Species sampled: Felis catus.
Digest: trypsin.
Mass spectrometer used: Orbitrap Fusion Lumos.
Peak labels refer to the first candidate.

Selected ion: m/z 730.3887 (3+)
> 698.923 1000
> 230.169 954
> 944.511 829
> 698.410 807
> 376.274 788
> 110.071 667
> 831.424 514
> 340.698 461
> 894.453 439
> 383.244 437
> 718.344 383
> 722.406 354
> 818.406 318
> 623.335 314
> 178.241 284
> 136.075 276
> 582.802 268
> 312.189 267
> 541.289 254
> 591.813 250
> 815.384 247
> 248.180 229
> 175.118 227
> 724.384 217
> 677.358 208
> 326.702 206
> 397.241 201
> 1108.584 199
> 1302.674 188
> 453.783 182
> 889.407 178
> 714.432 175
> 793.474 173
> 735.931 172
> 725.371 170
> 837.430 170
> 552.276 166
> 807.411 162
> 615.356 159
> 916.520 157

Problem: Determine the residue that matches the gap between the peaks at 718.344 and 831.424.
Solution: Difference 113.080, in line with leucine or isoleucine (L/I) (residue mass 113.084).

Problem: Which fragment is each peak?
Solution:
* 376.274 = y1 +K[+229.1629]
* 623.335 = y3 +C[+57.0215]S
* 722.406 = y4 +V
* 837.430 = y5 +N[+0.9840]
* 894.453 = y6 +G
* 1108.584 = y8 +TL
* 718.344 = b4
* 831.424 = b5 +I
* 944.511 = b6 +I
* 541.289 = b7²⁺ +H
* 591.813 = b8²⁺ +T
* 582.802 = b8-H2O²⁺
* 725.371 = b11-H2O²⁺
* 916.520 = a6
* 724.384 = parent-H2O³⁺
* 110.071 = immonium H
* 230.169 = intact tag

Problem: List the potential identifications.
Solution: {"[+229.1629]-TEEEIIHTLGN[+0.9840]VC[+57.0215]SK[+229.1629]": 0.98}

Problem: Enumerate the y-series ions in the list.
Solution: y1, y3, y4, y5, y6 and y8.